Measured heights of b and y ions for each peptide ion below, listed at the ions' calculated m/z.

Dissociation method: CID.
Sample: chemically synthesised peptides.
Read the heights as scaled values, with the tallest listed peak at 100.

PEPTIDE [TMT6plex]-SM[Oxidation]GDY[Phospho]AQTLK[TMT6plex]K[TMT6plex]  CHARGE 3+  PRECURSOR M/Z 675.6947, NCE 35
317.202[18.0] b1
367.270[34.0] y2^2
376.276[44.0] y1
423.812[47.0] y3^2
464.238[19.0] b2
474.336[64.0] y4^2
521.259[5.0] b3
538.366[17.0] y5^2
573.884[11.0] y6^2
636.286[50.0] b4
695.399[83.0] y7^2
733.534[23.0] y2
752.912[14.0] y8^2
781.423[100.0] y9^2
825.404[42.0] b10^2
846.618[22.0] y3
854.941[31.0] y10^2
879.316[9.0] b5
947.665[9.0] y4
950.353[7.0] b6
1075.724[1.0] y5
1078.411[7.0] b7
1179.459[1.0] b8
1292.543[3.0] b9

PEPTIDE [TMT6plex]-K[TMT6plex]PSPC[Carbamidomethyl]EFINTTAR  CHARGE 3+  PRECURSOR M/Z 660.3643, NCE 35
246.156[2.0] y2
281.651[1.0] y5^2
294.218[21.0] b1^2
342.744[2.0] b2^2
347.204[2.0] y3
386.260[31.0] b3^2
411.727[2.0] y7^2
434.786[2.0] b4^2
448.251[7.0] y4
476.248[1.0] y8^2
514.802[22.0] b5^2
556.264[5.0] y9^2
562.294[30.0] y5
579.323[84.0] b6^2
587.428[57.0] b1
604.790[45.0] y10^2
648.306[24.0] y11^2
652.857[29.0] b7^2
675.378[24.0] y6
684.481[8.0] b2
696.832[8.0] y12^2
709.399[56.0] b8^2
766.421[41.0] b9^2
771.513[16.0] b3
816.945[18.0] b10^2
822.447[54.0] y7
867.468[18.0] b11^2
868.566[3.0] b4
902.987[100.0] b12^2
951.489[24.0] y8
1028.596[2.0] b5
1111.520[7.0] y9
1157.639[2.0] b6
1208.573[17.0] y10
1295.605[3.0] y11
1304.707[1.0] b7
1392.658[29.0] y12
1417.791[1.0] b8

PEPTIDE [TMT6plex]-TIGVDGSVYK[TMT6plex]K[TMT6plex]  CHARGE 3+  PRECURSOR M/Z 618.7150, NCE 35
331.218[11.0] b1
367.270[4.0] y2^2
376.276[13.0] y1
444.302[9.0] b2
448.802[17.0] y3^2
498.336[6.0] y4^2
501.323[8.0] b3
541.852[4.0] y5^2
570.363[100.0] y6^2
600.392[10.0] b4
627.877[10.0] y7^2
677.411[5.0] y8^2
705.922[34.0] y9^2
715.419[63.0] b5
733.534[6.0] y2
739.935[18.0] b10^2
762.464[33.0] y10^2
772.440[4.0] b6
859.472[5.0] b7
896.597[7.0] y3
958.541[3.0] b8
1121.604[2.0] b9
1139.719[3.0] y6
1254.746[2.0] y7

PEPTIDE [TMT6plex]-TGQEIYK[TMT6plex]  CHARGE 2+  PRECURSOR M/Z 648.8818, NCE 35
331.218[24.0] b1
376.276[62.0] y1
388.239[17.0] b2
455.266[1.0] y5^2
516.298[58.0] b3
539.339[100.0] y2
652.423[26.0] y3
758.425[63.0] b5
781.466[43.0] y4
909.524[14.0] y5
921.488[40.0] b6
966.546[65.0] y6

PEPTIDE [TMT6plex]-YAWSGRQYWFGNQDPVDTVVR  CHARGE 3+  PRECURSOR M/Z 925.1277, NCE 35
393.234[3.0] b1
464.271[3.0] b2
474.303[17.0] y4
475.756[5.0] b6^2
589.330[2.0] y5
621.317[2.0] b8^2
650.350[2.0] b3
688.399[1.0] y6
714.357[5.0] b9^2
737.382[2.0] b4
785.452[52.0] y7
787.891[10.0] b10^2
794.403[2.0] b5
816.401[3.0] b11^2
873.423[6.0] b12^2
900.479[3.0] y8
937.452[4.0] b13^2
950.505[2.0] b6
994.966[100.0] b14^2
1028.537[1.0] y9
1043.492[1.0] b15^2
1062.516[4.0] y18^2
1078.563[2.0] b7
1093.026[3.0] b16^2
1142.580[3.0] y10
1150.540[24.0] b17^2
1155.556[4.0] y19^2
1191.075[6.0] y20^2
1199.601[4.0] y11
1201.064[4.0] b18^2
1241.626[3.0] b8
1250.598[2.0] b19^2
1300.132[2.0] b20^2
1346.670[2.0] y12
1427.706[1.0] b9

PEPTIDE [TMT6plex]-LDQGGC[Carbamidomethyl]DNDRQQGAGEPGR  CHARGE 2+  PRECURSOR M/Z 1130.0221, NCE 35
329.193[13.7] y3
343.254[3.9] b1
458.236[56.9] y4
515.257[2.0] y5
528.271[7.8] y10^2
586.294[5.9] y6
643.316[31.4] y7
700.383[3.9] b5
771.374[2.0] y8
780.334[3.9] y14^2
808.845[5.9] y15^2
837.356[7.8] y16^2
899.433[31.4] y9
901.408[94.1] b15^2
958.899[9.8] y18^2
965.929[17.7] b16^2
975.440[90.2] b7
1014.456[3.9] b17^2
1042.966[11.8] b18^2
1055.534[80.4] y10
1089.483[7.8] b8
1204.510[100.0] b9
1284.604[45.1] y12
1360.611[9.8] b10
1488.670[2.0] b11
1616.728[3.9] b12
1801.763[11.8] y17
1930.851[25.5] b16

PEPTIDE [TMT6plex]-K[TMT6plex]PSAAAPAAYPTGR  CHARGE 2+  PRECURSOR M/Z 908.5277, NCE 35
430.241[5.0] y4
576.861[6.0] b8^2
587.428[48.0] b1
593.304[3.0] y5
612.379[10.0] b9^2
664.341[2.0] y6
693.911[4.0] b10^2
735.378[1.0] y7
771.513[2.0] b3
821.472[3.0] b13^2
832.431[12.0] y8
842.550[5.0] b4
913.587[4.0] b5
974.505[5.0] y10
984.624[13.0] b6
1045.542[3.0] y11
1132.575[2.0] y12
1152.714[3.0] b8
1223.751[6.0] b9
1229.627[100.0] y13
1386.815[10.0] b10
1641.937[2.0] b13

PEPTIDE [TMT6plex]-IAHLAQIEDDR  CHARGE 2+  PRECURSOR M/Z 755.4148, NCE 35
290.146[76.0] y2
324.153[1.0] y5^2
343.254[39.0] b1
368.239[3.0] b5^2
388.183[2.0] y6^2
405.173[15.0] y3
414.291[49.0] b2
432.269[18.0] b6^2
480.243[2.0] y8^2
488.811[7.0] b7^2
534.215[9.0] y4
548.773[3.0] y9^2
551.350[49.0] b3
553.332[8.0] b8^2
584.291[8.0] y10^2
610.845[11.0] b9^2
647.299[12.0] y5
664.434[47.0] b4
668.359[14.0] b10^2
735.471[48.0] b5
775.358[11.0] y6
846.395[55.0] y7
863.530[29.0] b6
959.479[44.0] y8
976.614[20.0] b7
1096.538[52.0] y9
1105.657[21.0] b8
1167.575[64.0] y10
1220.684[100.0] b9
1335.711[49.0] b10

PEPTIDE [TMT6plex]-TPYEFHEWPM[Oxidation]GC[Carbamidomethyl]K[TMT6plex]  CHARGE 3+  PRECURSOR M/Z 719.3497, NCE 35
331.218[6.0] b1
370.685[1.0] y4^2
376.276[6.0] y1
419.212[34.0] y5^2
502.756[25.0] b6^2
512.251[15.0] y6^2
536.306[5.0] y2
567.277[100.0] b7^2
591.334[3.0] b3
593.328[18.0] y3
645.302[6.0] y8^2
660.317[40.0] b8^2
708.843[3.0] b9^2
720.377[4.0] b4
740.363[7.0] y4
782.361[7.0] b10^2
783.358[1.0] y10^2
810.871[3.0] b11^2
837.416[85.0] y5
867.445[32.0] b5
890.887[2.0] b12^2
913.416[12.0] y12^2
1004.504[12.0] b6
1023.495[19.0] y6
1133.547[13.0] b7
1152.538[6.0] y7
1319.626[10.0] b8

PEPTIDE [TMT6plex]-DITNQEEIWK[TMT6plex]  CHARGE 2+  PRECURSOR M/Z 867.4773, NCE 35
345.197[47.0] b1
376.276[79.0] y1
458.281[29.0] b2
467.266[1.0] y5^2
531.295[4.0] y6^2
559.329[21.0] b3
562.355[100.0] y2
588.317[4.0] y7^2
638.840[3.0] y8^2
673.372[26.0] b4
675.439[48.0] y3
695.382[10.0] y9^2
801.430[33.0] b5
804.482[57.0] y4
930.473[46.0] b6
933.524[33.0] y5
1059.516[72.0] b7
1061.583[19.0] y6
1172.600[72.0] b8
1175.626[32.0] y7
1276.673[55.0] y8
1358.679[48.0] b9
1389.758[26.0] y9

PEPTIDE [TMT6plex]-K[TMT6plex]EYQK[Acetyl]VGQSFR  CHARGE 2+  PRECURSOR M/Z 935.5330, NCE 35
322.187[8.0] y2
409.219[10.0] y3
537.278[9.0] y4
577.801[4.0] y9^2
587.428[82.0] b1
589.353[97.0] b5^2
594.299[56.0] y5
638.887[73.0] b6^2
642.323[3.0] y10^2
667.398[17.0] b7^2
693.368[43.0] y6
716.471[82.0] b2
731.427[87.0] b8^2
774.943[36.0] b9^2
848.477[59.0] b10^2
863.473[40.0] y7
879.534[34.0] b3
991.532[32.0] y8
1007.593[56.0] b4
1154.595[100.0] y9
1177.698[72.0] b5
1276.767[60.0] b6
1283.638[72.0] y10
1333.788[17.0] b7
1461.847[23.0] b8
1548.879[8.0] b9
1695.947[40.0] b10

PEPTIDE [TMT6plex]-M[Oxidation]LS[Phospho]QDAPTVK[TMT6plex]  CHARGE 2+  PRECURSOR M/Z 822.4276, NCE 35
376.276[34.0] y1
377.206[10.0] b1
475.344[5.0] y2
490.290[5.0] b2
494.287[1.0] y7^2
576.392[2.0] y3
577.786[2.0] y8^2
634.328[14.0] y9^2
657.288[2.0] b3
673.445[43.0] y4
744.482[100.0] y5
785.347[4.0] b4
859.509[8.0] y6
900.374[41.0] b5
971.411[23.0] b6
987.567[17.0] y7
1068.463[2.0] b7
1154.566[8.0] y8
1169.511[8.0] b8
1267.650[3.0] y9
1268.579[6.0] b9

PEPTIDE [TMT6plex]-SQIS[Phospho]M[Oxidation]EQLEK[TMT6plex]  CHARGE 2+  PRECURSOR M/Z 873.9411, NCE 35
317.202[19.0] b1
376.276[100.0] y1
445.261[50.0] b2
505.318[47.0] y2
511.773[3.0] y6^2
558.345[62.0] b3
618.402[47.0] y3
651.814[1.0] y8^2
715.844[7.0] y9^2
725.343[3.0] b4
746.461[84.0] y4
875.504[4.0] y5
1001.421[25.0] b6
1022.539[81.0] y6
1129.480[22.0] b7
1189.537[27.0] y7
1242.564[23.0] b8
1302.621[10.0] y8
1371.606[52.0] b9
1430.680[4.0] y9